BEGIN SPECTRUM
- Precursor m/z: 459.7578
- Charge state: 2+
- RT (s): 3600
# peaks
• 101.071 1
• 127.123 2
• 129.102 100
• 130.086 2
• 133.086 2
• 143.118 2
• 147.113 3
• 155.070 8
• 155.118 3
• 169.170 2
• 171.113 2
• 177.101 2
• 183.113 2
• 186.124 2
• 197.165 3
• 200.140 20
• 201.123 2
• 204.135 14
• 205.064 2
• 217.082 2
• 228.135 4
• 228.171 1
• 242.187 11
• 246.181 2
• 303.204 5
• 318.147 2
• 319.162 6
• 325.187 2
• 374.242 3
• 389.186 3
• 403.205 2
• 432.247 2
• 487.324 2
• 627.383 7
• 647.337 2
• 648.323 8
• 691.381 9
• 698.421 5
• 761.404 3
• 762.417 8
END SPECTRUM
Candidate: [+57.0215]-VAGM[+15.9949]LAVGK - fairly high, 90%
Mass error: +0.7 ppm
Matched intensity: 75%
From protein: Protein-glutamine gamma-glutamyltransferase E (TGM3, Q08188)
Residues: 489-497
Taxon: Homo sapiens
Neutral mass: 917.501 Da
Marked peaks:
| m/z | ion |
|---|---|
| 147.113 | y1 |
| 204.135 | y2 |
| 303.204 | y3 |
| 374.242 | y4 |
| 487.324 | y5 |
| 691.381 | y7 |
| 762.417 | y8 |
| 228.135 | b2 |
| 130.086 | y1-NH3 |
| 186.124 | y2-H2O |
| 627.383 | y7-CH4SO |
| 698.421 | y8-CH4SO |
| 129.102 | a1 |
| 200.140 | a2 |
| 143.118 | internal-AV-CO |
| 171.113 | internal-AV |
| 205.064 | internal-GM[+15.9949] |
| 318.147 | internal-GM[+15.9949]L |
| 389.186 | internal-AGM[+15.9949]L |

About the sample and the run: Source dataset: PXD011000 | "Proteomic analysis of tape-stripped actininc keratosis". Organism(s): Homo sapiens. The study evaluates tape stripping of the stratum corneum as a non-invasive way to profile the skin proteome in actinic keratosis. Tape strips from lesional and normal skin of five patients were analysed by label-free LC-MS/MS, each in two technical replicate injections. The sample: material: skin stratum corneum (tape strip); clinical group: actinic keratosis lesion. Protease for the digest: trypsin. Instrument and fragmentation method: Q Exactive, HCD.